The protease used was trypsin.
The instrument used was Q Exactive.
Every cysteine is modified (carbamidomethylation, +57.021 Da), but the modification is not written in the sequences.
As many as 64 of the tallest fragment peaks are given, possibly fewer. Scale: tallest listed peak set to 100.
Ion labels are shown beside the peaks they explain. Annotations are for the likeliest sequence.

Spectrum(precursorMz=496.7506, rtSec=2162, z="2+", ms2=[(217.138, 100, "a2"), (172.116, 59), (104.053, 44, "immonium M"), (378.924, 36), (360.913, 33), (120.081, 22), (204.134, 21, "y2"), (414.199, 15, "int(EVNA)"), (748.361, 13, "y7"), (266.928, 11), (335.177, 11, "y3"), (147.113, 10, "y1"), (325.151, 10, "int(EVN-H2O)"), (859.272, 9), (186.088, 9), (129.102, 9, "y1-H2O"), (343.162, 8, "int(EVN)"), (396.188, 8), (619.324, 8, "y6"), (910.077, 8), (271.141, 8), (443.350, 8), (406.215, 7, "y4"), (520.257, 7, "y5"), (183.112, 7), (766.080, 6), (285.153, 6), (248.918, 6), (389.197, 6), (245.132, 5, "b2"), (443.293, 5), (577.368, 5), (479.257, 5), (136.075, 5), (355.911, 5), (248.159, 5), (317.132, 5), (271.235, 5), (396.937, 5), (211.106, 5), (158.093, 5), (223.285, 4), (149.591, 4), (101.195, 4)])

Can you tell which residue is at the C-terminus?
Lysine, K.

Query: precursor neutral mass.
In daltons, 991.487, from (m/z − 1.00728) × 2.

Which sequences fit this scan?
MIEVNAMGK
Reliability: 99%

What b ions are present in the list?
b2.